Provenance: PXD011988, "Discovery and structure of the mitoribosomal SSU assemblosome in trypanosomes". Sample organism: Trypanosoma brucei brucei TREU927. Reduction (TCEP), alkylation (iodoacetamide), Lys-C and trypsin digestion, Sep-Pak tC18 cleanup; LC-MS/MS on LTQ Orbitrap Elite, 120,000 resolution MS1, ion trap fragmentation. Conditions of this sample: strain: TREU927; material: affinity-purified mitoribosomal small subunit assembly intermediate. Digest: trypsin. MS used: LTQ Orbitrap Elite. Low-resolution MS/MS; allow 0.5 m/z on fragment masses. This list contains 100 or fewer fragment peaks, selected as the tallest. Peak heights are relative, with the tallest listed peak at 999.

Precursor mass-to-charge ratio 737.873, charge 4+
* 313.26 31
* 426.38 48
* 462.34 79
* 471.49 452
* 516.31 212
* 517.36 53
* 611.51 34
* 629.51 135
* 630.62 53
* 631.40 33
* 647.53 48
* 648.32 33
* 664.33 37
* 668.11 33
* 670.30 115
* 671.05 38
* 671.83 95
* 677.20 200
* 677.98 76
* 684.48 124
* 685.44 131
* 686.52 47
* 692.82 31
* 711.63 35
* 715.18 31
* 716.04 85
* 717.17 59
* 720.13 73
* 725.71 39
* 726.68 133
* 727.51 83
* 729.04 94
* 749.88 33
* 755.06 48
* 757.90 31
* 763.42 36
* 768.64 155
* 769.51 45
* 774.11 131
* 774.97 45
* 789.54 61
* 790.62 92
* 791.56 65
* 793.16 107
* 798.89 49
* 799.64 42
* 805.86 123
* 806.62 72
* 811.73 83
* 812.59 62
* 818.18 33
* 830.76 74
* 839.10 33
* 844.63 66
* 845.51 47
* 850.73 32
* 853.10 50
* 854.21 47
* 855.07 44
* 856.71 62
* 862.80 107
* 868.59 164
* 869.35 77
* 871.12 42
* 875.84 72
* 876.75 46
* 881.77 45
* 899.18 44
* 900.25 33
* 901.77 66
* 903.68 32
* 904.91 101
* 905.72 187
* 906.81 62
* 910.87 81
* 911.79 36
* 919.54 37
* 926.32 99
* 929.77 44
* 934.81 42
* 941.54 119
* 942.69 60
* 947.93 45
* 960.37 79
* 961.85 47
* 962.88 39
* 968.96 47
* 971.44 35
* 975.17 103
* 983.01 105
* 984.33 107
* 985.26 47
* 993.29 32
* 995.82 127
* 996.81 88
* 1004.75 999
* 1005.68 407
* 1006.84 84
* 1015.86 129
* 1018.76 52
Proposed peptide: AFQLLHSETATDVGIASIDPSKLPGQSK with a calcium ion in place of two protons (+37.947 Da) (unlocalised) (confidence 0.90)
Marked peaks: y5 at 516.31 | y6 at 629.51 | y9 at 941.54 | y9 2+ at 471.49 | b13 2+ at 726.68 | b19 2+ at 1004.75 | b15 2+ or b23 3+ at 811.73 | y18 2+ or b8 at 926.32 | y5 isotope at 517.36 | y6 isotope at 630.62 | y9 isotope at 942.69